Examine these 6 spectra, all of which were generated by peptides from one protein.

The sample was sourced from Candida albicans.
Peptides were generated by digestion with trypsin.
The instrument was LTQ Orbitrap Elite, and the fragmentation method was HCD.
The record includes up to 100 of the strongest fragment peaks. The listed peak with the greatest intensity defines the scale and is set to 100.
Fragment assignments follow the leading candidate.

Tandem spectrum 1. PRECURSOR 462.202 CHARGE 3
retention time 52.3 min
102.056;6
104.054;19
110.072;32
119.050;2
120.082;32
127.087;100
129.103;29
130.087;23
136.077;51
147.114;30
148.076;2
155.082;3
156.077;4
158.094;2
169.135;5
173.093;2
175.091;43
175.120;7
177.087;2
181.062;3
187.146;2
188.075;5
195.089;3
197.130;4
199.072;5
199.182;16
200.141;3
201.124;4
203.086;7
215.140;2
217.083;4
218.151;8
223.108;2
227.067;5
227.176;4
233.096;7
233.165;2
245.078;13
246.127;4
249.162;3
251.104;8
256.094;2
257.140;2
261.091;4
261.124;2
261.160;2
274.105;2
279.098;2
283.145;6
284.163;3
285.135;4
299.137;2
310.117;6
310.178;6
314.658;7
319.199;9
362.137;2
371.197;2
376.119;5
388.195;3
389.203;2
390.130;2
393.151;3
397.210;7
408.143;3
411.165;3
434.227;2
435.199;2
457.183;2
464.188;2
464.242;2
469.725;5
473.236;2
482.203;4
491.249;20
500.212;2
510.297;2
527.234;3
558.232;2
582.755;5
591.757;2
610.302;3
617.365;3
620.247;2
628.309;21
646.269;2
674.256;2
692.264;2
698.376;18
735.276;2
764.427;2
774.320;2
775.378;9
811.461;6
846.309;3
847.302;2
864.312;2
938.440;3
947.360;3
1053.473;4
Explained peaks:
y1	147.11
y2	218.15
y3	319.20
y4	434.23
y5	491.25
y5++	246.13
y6	628.31
y6++	314.66
y7	775.38
y7++	388.20
y8	938.44
y8++	469.73
y9	1053.47
y9++	527.23
y10++	591.76
b2	203.09
y1-H2O	129.10
y1-NH3	130.09
y2-H2O	200.14
y2-NH3	201.12
y5-H2O	473.24
y6-H2O	610.30
y10-H2O++	582.76
a2	175.09
internal TA-H2O	155.08
internal TA	173.09
internal HG	195.09
internal DT-H2O	199.07
internal DT	217.08
internal ED-H2O	227.07
internal ME-CO	233.10
internal ED	245.08
internal DY-CO	251.10
internal GDT-H2O	256.09
internal FH-CO	257.14
internal ME	261.09
internal GDT	274.11
internal DY	279.10
internal FH	285.14
internal HGD	310.12
internal MED	376.12
internal EDY-H2O	390.13
internal EDY	408.14
internal HGDT	411.17
internal FHGD	457.18
imm(E)	102.06
imm(M)	104.05
imm(H)	110.07
imm(F)	120.08
imm(Y)	136.08
Peptide matches:
1) AMEDYFHGDTAK (99%)
Further peaks fit a co-eluting peptide: ILSTISYK, charge 2, m/z 462.78; its peaks: b2 227.18, y2 310.18, y3 397.21, y4 510.30, y6 698.38, y7 811.46

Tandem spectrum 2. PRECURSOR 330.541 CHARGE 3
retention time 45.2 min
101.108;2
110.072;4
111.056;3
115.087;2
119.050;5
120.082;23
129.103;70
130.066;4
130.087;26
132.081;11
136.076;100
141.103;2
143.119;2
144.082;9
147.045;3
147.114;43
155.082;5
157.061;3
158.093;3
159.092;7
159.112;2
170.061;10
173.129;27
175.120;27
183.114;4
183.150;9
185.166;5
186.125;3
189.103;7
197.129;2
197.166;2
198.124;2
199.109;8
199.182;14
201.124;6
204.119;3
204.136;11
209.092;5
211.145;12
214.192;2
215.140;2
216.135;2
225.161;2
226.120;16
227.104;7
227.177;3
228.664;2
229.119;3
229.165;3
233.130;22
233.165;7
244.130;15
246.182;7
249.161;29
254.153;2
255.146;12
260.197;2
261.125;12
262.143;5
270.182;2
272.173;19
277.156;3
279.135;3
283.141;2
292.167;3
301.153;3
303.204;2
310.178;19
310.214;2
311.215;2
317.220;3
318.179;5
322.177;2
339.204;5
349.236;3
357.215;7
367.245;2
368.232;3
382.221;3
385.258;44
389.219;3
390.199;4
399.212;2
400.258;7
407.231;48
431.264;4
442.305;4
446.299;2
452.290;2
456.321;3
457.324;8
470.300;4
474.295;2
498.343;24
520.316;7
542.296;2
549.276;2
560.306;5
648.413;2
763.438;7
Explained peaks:
y1	147.11
y2	310.18
y3	407.23
y3++	204.12
y4	520.32
y5	648.41
y6	763.44
y6++	382.22
b2	227.18
b4	470.30
y1-H2O	129.10
y1-NH3	130.09
y2-H2O	292.17
y3-H2O	389.22
b4-H2O	452.29
a2	199.18
a4	442.31
internal IDK	357.22
imm(K)	101.11
imm(Y)	136.08
Peptide matches:
1) IIDKIPYK (99%)

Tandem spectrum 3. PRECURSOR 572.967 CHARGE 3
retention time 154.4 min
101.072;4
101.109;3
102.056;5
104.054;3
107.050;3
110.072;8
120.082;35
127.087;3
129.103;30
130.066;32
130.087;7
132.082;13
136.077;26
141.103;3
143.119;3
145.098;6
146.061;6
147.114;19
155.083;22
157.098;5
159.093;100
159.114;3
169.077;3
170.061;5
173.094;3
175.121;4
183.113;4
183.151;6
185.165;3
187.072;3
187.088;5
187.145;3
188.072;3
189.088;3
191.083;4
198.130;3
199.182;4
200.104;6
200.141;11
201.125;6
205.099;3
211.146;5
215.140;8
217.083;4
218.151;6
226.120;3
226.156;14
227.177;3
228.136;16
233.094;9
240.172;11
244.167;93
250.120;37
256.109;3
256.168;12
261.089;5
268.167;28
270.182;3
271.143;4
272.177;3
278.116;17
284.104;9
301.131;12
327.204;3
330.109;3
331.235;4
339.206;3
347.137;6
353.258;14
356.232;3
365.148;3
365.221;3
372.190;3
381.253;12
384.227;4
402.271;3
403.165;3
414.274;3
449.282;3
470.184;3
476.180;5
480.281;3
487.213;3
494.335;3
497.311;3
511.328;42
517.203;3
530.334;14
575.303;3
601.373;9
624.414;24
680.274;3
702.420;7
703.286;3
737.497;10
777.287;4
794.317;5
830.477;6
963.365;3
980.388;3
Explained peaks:
y1	147.11
y2	244.17
y4	414.27
y5	511.33
y5++	256.17
y6	624.41
y7	737.50
b2	278.12
b3	365.15
b5	680.27
b6	794.32
b7	980.39
y1-H2O	129.10
y1-NH3	130.09
y2-H2O	226.16
b2-NH3	261.09
b3-H2O	347.14
b4-H2O	476.18
b6-NH3	777.29
b7-NH3	963.37
a2	250.12
internal PG-CO	127.09
internal PG	155.08
internal LP-CO	183.15
internal SE-CO	189.09
internal IL-CO	199.18
internal LP	211.15
internal SE	217.08
internal IL	227.18
internal LPG	268.17
internal WN	301.13
internal PGIP	365.22
internal ILPG	381.25
internal SEW	403.17
internal WNW	487.21
imm(K)	101.11
imm(E)	102.06
imm(Y)	136.08
imm(W)	159.09
Peptide matches:
1) NYSEWNWILPGIPK (99%)
Further peaks fit a co-eluting peptide: GVINIVSGFGATAGAAIAK, charge 3, m/z 573.00; its peaks: b2 157.10, y2 218.15, b3 270.18, y3 331.24, b4 384.23, y4 402.27, b5 497.31, y6 530.33, y7 601.37, y8 702.42, y10 830.48

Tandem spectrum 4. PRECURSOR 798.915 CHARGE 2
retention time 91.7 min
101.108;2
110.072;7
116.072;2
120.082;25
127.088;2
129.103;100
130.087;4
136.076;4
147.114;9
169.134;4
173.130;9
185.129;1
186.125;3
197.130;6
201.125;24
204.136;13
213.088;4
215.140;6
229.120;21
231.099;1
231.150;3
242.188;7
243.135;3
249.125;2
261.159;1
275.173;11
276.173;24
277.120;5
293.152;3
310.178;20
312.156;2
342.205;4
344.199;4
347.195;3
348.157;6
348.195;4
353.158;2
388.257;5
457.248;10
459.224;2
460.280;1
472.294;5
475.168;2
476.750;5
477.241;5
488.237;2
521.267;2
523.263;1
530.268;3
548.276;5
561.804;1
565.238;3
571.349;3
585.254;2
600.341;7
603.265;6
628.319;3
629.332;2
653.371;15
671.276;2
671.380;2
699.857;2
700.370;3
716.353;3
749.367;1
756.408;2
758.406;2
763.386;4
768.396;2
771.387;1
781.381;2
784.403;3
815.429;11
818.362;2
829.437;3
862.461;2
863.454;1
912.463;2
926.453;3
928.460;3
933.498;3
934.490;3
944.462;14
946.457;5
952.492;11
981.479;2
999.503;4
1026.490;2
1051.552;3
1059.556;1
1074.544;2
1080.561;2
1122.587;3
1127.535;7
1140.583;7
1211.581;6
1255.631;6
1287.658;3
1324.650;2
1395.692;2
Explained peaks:
y2	310.18
y3	457.25
y5	653.37
y6	768.40
y8	1026.49
y9	1127.54
y10	1255.63
y10++	628.32
b2	229.12
b3	342.21
b5	571.35
b7	829.44
b8	944.46
b9++	521.27
b10	1140.58
b11	1287.66
y2-NH3	293.15
b8-H2O	926.45
b10-H2O	1122.59
a2	201.13
internal DPV	312.16
internal PVF	344.20
internal PVFK	472.29
internal TEED	475.17
internal KTEE	488.24
imm(K)	101.11
imm(F)	120.08
imm(Y)	136.08
Peptide matches:
1) DLIKTEEDPVFKY (99%)

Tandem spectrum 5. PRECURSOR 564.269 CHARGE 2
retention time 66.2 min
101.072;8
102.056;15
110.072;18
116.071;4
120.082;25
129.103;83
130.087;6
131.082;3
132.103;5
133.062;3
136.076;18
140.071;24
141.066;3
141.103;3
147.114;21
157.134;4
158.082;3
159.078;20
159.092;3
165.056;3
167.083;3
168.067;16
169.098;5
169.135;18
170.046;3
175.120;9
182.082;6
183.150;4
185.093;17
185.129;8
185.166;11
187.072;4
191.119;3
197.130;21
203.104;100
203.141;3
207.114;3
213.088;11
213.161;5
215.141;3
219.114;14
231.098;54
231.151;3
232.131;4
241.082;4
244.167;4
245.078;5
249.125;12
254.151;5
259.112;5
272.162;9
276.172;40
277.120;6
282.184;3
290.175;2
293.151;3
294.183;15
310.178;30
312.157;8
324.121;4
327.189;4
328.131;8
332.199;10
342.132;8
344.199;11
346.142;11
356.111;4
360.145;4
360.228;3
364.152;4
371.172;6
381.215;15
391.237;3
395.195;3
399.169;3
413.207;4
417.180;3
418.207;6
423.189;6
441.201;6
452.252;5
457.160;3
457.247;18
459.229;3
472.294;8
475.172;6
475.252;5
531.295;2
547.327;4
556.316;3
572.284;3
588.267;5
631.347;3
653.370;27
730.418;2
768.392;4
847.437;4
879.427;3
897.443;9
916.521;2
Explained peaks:
y1	182.08
y2	310.18
y3	457.25
y4	556.32
y5	653.37
y5++	327.19
y6	768.39
y7	897.44
b2	231.10
b3	360.15
b4	475.17
y2-NH3	293.15
y7-H2O	879.43
b2-H2O	213.09
b3-H2O	342.13
b4-H2O	457.16
a2	203.10
internal DPV	312.16
internal PVF	344.20
internal EDPV	441.20
internal DPVF	459.23
internal PVFK	472.29
imm(E)	102.06
imm(F)	120.08
imm(Y)	136.08
Peptide matches:
1) TEEDPVFKY (99%)

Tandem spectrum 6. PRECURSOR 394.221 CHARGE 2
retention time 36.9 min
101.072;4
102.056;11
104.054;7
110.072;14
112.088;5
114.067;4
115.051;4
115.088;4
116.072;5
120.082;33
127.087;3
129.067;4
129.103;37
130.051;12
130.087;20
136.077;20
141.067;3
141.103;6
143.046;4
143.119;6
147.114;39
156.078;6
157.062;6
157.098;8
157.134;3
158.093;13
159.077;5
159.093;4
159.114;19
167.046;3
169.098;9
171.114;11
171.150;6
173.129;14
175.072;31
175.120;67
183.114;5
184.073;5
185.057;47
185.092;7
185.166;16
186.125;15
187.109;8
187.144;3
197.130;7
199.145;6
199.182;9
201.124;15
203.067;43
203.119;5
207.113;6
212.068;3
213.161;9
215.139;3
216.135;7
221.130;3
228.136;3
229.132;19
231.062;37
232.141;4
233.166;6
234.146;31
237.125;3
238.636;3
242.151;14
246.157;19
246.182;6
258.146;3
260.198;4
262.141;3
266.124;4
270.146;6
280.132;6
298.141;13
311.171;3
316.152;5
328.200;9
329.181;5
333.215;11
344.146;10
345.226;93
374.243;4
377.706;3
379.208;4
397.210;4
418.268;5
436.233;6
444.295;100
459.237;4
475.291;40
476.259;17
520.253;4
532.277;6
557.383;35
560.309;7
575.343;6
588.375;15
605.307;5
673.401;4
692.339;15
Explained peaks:
y1	175.12
y2	246.16
y3	345.23
y4	444.30
y5	557.38
b2	231.06
b3	344.15
y1-NH3	158.09
y2-NH3	229.13
y3-NH3	328.20
a2	203.07
a3	316.15
imm(R-NH3)	112.09
Peptide matches:
1) DDLVVAR (98%)

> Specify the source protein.
Uncharacterized protein (CAALFM_C202310WA, A0A1D8PGJ9).

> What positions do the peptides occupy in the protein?
NYSEWNWILPGIPK (71-84), IIDKIPYK (110-117), AMEDYFHGDTAK (181-192), DDLVVAR (211-217), DLIKTEEDPVFKY (236-248), TEEDPVFKY (240-248).

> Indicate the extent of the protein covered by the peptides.
54 of the 248 residues, or 22%.